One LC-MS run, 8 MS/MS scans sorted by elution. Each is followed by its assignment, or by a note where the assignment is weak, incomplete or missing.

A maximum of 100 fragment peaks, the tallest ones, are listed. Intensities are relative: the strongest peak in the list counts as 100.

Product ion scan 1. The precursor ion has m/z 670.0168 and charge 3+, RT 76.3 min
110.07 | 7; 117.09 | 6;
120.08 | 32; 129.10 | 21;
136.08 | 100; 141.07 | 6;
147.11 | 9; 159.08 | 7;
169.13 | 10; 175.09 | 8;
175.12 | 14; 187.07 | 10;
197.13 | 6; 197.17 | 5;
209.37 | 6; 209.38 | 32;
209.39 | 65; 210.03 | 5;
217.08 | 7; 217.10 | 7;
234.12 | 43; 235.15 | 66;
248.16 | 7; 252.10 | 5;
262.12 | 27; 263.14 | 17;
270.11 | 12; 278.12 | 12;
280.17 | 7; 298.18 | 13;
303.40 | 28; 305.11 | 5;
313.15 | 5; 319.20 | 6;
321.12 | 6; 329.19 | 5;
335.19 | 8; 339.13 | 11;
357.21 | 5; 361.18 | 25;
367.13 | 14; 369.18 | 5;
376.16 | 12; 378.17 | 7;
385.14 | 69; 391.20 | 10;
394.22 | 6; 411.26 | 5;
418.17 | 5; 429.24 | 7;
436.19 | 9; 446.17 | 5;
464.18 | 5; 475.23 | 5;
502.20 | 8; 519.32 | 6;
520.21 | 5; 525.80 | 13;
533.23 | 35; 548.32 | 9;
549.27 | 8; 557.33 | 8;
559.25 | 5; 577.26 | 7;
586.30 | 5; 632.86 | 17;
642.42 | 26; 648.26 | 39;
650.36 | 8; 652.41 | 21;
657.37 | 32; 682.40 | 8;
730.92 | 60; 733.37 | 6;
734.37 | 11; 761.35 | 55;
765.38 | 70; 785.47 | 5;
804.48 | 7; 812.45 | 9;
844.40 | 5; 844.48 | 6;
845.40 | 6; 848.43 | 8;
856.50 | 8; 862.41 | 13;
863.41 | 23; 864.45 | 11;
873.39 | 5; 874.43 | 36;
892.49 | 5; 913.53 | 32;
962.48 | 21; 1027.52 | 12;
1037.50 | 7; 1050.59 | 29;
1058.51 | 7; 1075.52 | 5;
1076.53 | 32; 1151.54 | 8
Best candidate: EGT(-h2o)DYPVTIHGAKPGQTVR
Assignment confidence: about even
Alternatives: EGTD(-h2o)YPVTIHGAKPGQTVR, less likely; E(-h2o)GTDYPVTIHGAKPGQTVR, less likely
Assigned peaks, taking the likeliest candidate: imm H (110.07), imm Y (136.08), a2 (159.08), y1 (175.12), b2 (187.07), b3-H2O (252.10), b3 (270.11), int PVT-H2O (280.17), int PVT (298.18), y6²⁺ (329.19), b4-H2O (367.13), b4 (385.14), int HGAK (394.22), int PVTI (411.26), y10²⁺ (525.80), int PVTIH (548.32), y12²⁺ (632.86), y6 (657.37), y13²⁺ (682.40), y14²⁺ (730.92), y7 (785.47), y15²⁺ (812.45), y8 (856.50), y9 (913.53), y10 (1050.59)

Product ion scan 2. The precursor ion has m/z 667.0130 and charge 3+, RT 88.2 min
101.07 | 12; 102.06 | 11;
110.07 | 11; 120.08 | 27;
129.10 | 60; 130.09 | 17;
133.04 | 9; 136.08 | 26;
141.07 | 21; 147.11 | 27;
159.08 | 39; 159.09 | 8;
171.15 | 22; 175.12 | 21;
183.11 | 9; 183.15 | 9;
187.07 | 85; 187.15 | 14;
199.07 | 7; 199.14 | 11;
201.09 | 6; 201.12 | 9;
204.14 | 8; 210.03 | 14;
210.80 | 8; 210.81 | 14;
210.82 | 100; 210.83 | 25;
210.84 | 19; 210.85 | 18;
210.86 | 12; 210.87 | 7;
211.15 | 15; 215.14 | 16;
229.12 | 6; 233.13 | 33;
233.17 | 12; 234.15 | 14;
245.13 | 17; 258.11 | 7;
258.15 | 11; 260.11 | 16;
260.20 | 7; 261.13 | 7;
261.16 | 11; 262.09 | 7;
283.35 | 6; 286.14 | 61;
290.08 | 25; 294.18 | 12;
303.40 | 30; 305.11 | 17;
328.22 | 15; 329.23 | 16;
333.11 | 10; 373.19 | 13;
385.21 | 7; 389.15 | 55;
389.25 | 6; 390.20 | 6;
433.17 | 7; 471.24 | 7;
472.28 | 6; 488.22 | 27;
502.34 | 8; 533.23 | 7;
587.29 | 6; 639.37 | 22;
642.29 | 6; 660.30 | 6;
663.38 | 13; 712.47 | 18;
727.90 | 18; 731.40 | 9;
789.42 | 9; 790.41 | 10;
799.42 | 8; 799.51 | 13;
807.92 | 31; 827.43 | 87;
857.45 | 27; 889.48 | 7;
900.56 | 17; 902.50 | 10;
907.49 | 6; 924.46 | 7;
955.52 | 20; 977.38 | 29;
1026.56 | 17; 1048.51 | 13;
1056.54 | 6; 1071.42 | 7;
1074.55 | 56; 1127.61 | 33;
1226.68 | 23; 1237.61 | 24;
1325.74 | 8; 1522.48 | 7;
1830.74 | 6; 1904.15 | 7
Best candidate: GEVVC(cam)EVVTAKPLD(-h2o)ASQSK
Assignment confidence: more likely than not
Alternatives: GEVVC(cam)EVVTAKPLDAS(-h2o)QSK, less likely
Assigned peaks, taking the likeliest candidate: imm Q (101.07), imm E (102.06), y1-H2O (129.10), y1-NH3 (130.09), imm C(cam) (133.04), y1 (147.11), a2 (159.08), b2 (187.07), y2 (234.15), a3 (258.15), b3 (286.14), b4 (385.21), int VC(cam)E (389.15), int EVVC(cam) (488.22), y13²⁺ (663.38), y14²⁺ (727.90), y15²⁺ (807.92), y8 (827.43), y16²⁺ (857.45), y9 (955.52), y10 (1026.56), y11 (1127.61), y12 (1226.68), y13 (1325.74)

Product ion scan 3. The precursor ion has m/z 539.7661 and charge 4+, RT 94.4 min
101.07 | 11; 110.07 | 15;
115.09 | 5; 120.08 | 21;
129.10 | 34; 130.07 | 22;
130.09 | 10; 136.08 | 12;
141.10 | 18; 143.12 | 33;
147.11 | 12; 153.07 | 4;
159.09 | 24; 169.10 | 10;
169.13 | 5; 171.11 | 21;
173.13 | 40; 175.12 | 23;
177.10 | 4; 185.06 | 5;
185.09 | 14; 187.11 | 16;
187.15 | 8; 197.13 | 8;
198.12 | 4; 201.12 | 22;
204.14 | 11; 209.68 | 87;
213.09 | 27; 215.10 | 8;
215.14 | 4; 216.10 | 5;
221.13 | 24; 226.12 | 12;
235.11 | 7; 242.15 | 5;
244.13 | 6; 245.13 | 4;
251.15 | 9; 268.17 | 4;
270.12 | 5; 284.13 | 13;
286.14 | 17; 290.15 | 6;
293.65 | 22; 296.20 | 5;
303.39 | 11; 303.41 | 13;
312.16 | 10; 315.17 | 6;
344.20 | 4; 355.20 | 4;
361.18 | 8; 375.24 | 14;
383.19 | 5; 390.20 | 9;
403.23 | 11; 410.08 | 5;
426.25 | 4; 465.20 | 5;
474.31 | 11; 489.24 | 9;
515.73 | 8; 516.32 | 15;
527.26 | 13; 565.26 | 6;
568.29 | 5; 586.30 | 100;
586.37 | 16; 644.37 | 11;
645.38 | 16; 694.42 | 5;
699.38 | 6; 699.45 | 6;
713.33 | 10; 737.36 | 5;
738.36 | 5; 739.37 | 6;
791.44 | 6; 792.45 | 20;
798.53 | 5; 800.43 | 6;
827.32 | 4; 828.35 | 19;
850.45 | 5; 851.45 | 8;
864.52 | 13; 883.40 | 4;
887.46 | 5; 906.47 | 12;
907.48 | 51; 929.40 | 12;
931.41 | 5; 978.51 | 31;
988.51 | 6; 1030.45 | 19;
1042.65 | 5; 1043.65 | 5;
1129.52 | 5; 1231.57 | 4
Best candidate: APDVLDKWTVTTDADHGEGK selected as M+1
Assignment confidence: almost certain
Mods: none
Molecular formula: C93H143N25O34
Assigned peaks: imm H (110.07), y1-H2O (129.10), y1-NH3 (130.09), a2 (141.10), y1 (147.11), imm W (159.09), b2 (169.10), y2-NH3 (187.11), y2 (204.14), b3 (284.13), int PDV (312.16), y3-H2O (315.17), a4 (355.20), b4 (383.19), y4 (390.20), y9²⁺ (465.20), y10²⁺ (515.73), y5 (527.26), y11²⁺ (565.26), y7 (713.33), y8 (828.35), b8-H2O (907.48), y9 (929.40), y10 (1030.45), y11 (1129.52)

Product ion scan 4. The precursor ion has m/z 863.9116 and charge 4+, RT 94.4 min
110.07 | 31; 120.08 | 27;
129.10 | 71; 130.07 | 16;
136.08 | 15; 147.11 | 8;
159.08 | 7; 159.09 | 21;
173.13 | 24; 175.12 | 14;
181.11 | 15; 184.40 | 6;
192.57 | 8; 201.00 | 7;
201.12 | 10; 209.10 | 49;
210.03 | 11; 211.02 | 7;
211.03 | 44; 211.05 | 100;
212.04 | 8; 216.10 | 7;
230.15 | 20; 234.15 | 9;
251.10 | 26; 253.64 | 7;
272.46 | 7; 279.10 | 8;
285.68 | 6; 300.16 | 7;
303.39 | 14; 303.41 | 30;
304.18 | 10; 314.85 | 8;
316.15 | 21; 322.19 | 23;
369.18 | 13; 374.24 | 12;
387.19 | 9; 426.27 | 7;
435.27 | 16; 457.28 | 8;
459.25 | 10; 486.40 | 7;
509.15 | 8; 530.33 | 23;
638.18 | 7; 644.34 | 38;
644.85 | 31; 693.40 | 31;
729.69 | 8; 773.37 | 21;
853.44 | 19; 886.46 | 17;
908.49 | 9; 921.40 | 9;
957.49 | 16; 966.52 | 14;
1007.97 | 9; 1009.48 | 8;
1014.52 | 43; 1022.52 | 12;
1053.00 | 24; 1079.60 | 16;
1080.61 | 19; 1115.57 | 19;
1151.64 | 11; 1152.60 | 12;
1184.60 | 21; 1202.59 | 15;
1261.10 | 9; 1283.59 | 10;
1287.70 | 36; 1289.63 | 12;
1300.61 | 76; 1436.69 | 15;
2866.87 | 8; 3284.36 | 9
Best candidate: TKGAVTAVKDQGHC(cam)GSC(cam)WAFSSTGALEGQHFR selected as M+2
Assignment confidence: highly likely
Mods: carbamidomethylation on C14 and carbamidomethylation on C17
Molecular formula: C147H224N46O47S2
Assigned peaks: imm H (110.07), imm F (120.08), imm W (159.09), y1 (175.12), b2 (230.15), int LEG (300.16), y2-H2O (304.18), y2 (322.19), y6²⁺ (387.19), b5 (457.28), y3 (459.25), y6 (773.37), y7 (886.46), y8 (957.49), b19²⁺ (1007.97), y9 (1014.52), y10 (1115.57), y11 (1202.59), y12 (1289.63), y13 (1436.69)

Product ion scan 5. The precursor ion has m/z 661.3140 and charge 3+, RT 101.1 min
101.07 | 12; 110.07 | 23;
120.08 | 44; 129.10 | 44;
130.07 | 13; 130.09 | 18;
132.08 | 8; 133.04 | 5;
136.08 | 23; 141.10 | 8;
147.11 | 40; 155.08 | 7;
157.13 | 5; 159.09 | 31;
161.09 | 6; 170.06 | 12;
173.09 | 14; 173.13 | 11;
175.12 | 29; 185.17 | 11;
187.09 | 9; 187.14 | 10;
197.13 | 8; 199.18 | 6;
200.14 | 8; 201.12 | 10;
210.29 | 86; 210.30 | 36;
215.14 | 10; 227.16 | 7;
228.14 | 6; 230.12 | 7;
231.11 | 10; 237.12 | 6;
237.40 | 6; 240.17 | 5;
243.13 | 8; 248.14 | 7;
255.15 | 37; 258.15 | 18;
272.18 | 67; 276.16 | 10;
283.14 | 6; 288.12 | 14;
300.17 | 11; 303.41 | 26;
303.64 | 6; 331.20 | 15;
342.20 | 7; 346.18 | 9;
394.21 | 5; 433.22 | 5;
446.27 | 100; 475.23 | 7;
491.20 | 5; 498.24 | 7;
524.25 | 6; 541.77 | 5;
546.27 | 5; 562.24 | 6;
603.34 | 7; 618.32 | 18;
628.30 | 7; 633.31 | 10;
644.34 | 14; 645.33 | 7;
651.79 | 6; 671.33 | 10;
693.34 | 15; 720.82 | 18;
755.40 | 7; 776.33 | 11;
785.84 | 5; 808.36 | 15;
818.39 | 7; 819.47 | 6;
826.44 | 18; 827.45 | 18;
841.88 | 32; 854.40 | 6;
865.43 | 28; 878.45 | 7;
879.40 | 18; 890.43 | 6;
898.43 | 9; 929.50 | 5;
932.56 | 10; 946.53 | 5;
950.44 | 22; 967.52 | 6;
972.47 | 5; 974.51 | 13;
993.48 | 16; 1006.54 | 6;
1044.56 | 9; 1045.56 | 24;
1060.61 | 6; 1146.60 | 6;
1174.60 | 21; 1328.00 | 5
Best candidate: WILEGQD(-h2o)HAAADFAEGGGR
Assignment confidence: more likely than not
Assigned peaks: imm Q (101.07), imm H (110.07), imm F (120.08), imm W (159.09), y1 (175.12), a2 (272.18), b2 (300.17), y4 (346.18), y5 (475.23), y6 (546.27), y7 (693.34), y15²⁺ (720.82), y16-H2O²⁺ (776.33), y8 (808.36), y17²⁺ (841.88), y9 (879.40), y18²⁺ (898.43), y10 (950.44)

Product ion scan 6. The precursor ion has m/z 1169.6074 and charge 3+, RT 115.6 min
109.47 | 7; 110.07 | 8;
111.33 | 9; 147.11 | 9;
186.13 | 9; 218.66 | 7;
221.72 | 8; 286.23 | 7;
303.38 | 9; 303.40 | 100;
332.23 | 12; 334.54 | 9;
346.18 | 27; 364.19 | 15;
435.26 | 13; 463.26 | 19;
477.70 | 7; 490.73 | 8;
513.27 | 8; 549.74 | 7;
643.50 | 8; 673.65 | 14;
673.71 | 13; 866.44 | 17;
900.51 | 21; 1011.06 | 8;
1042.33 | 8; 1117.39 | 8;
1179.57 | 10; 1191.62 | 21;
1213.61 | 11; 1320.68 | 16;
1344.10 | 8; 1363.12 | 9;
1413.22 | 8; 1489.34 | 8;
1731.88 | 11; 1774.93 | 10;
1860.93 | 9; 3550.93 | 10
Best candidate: YSLVVENGKVTELNVEPDGTGLSC(cam)SLANNIGKK selected as M+1
Assignment confidence: about even
Alternatives: YSLVVEN(deam)GKVTELNVEPDGTGLSC(cam)SLANNIGKK, less likely
Assigned peaks, taking the likeliest candidate: y1 (147.11), y3 (332.23), b3-H2O (346.18), b3 (364.19), a4 (435.26), b4 (463.26), y17²⁺ (866.44), y11 (1191.62), y17 (1731.88), b16 (1774.93), y18 (1860.93)

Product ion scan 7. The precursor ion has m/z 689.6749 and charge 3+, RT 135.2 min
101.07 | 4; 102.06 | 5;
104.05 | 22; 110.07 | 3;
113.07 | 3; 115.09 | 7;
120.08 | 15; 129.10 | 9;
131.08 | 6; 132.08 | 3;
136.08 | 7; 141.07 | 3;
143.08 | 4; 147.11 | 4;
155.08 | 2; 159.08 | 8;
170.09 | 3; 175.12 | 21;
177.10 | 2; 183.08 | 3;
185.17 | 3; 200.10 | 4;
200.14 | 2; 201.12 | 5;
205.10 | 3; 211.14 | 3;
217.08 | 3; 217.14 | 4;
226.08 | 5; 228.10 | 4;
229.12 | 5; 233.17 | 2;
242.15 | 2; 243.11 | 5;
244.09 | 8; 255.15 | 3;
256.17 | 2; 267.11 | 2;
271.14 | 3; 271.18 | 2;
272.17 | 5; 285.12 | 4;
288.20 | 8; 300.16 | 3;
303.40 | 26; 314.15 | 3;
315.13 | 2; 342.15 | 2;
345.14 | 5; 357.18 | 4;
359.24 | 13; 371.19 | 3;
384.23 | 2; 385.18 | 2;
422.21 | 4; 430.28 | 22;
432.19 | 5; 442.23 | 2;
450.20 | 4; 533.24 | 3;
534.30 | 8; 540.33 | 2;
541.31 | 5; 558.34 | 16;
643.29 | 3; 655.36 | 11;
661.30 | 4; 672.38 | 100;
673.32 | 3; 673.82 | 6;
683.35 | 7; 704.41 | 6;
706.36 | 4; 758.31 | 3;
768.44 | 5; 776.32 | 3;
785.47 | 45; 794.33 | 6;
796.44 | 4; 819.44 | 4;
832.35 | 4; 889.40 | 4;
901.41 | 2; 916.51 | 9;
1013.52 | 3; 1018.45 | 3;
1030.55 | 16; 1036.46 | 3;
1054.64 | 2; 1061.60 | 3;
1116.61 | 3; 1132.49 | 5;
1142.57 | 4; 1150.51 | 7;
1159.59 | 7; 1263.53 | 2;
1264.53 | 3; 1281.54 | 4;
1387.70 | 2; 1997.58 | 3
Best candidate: GTSGFTGADLENMINQAALR selected as M+1
Assignment confidence: almost certain
Mods: none
Molecular formula: C86H140N26O31S
Assigned peaks: imm Q (101.07), imm E (102.06), imm M (104.05), int AA-CO (115.09), imm F (120.08), a2 (131.08), b2-H2O (141.07), int AA (143.08), b2 (159.08), y1 (175.12), int GF-CO (177.10), int QA (200.10), int DL-CO (201.12), int GF (205.10), int EN-H2O (226.08), b3-H2O (228.10), int DL (229.12), int NQ (243.11), int EN (244.09), int AAL (256.17), int QAA (271.14), y2-NH3 (271.18), b4-H2O (285.12), y2 (288.20), int ADL (300.16), int NQA (314.15), int TGAD (345.14), int LEN (357.18), y3 (359.24), int QAAL (384.23), int NQAA (385.18), a5 (422.21), y4 (430.28), b5-H2O (432.19), b5 (450.20), b6-H2O (533.24), y5-NH3 (541.31), y5 (558.34), y6-NH3 (655.36), b8-H2O (661.30), y6 (672.38), y7-NH3 (768.44), b9-H2O (776.32), y7 (785.47), b9 (794.33), b10-H2O (889.40), y8 (916.51), y9-NH3 (1013.52), b11-H2O (1018.45), y9 (1030.55), b11 (1036.46), b12-H2O (1132.49), y10-NH3 (1142.57), b12 (1150.51), y10 (1159.59), b13-H2O (1263.53), b13-NH3 (1264.53), b13 (1281.54), y12 (1387.70)

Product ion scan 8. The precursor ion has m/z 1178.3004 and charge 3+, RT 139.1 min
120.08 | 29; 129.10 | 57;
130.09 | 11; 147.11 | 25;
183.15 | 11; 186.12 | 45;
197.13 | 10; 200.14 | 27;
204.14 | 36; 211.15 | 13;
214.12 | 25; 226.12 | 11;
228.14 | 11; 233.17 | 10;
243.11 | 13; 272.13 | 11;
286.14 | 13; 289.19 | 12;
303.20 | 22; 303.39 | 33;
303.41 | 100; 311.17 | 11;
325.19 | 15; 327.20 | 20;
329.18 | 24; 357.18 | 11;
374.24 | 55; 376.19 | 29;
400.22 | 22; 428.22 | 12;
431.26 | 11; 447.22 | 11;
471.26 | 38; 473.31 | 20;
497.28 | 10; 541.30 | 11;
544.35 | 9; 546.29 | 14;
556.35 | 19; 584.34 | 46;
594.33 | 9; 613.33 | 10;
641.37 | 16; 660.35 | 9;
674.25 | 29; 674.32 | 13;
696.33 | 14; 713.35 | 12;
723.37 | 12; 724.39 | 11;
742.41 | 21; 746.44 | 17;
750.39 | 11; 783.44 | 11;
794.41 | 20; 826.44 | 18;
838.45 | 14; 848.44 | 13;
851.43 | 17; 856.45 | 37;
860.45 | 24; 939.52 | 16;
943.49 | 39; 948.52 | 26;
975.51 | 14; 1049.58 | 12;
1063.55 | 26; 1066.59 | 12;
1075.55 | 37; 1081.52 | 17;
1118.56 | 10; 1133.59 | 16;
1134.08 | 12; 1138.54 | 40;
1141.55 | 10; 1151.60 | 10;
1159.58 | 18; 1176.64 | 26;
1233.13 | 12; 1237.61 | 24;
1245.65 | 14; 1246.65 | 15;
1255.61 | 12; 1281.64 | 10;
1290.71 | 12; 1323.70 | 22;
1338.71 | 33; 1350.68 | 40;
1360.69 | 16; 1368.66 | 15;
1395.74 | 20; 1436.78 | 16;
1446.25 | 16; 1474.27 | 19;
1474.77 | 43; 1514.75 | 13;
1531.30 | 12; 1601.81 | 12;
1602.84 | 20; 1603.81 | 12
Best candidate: AKEAALGTNPLSLGANATN(deam)GDKFLLDMATTAVAVGK selected as M+1
Assignment confidence: more likely than not
Alternatives: AKEAALGTNPLSLGAN(deam)ATNGDKFLLDMATTAVAVGK selected as M+1, less likely
Assigned peaks, taking the likeliest candidate: imm F (120.08), y1-H2O (129.10), y1-NH3 (130.09), y1 (147.11), int PL-CO (183.15), y2-H2O (186.12), b2 (200.14), y2 (204.14), int PL (211.15), int AVG (228.14), int GAN (243.11), int EAA (272.13), y3 (303.20), b3-H2O (311.17), int NPL (325.19), int VAVG (327.20), b3 (329.18), y4 (374.24), b4 (400.22), b5 (471.26), y5 (473.31), y6 (544.35), a6 (556.35), b6 (584.34), b7 (641.37), b8 (742.41), y8 (746.44), b9-H2O (838.45), b9 (856.45), y10 (948.52), y11 (1063.55), b11 (1066.59), y12 (1176.64), y27²⁺ (1338.71), y14 (1436.78), y29²⁺ (1446.25), y30²⁺ (1474.77), y31²⁺ (1531.30)

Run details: This one is from Drosophila melanogaster. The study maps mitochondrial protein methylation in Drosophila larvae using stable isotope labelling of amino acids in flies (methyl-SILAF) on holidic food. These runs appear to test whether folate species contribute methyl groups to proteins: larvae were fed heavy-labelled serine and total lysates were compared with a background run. The protease here was trypsin. Acquired with HCD fragmentation.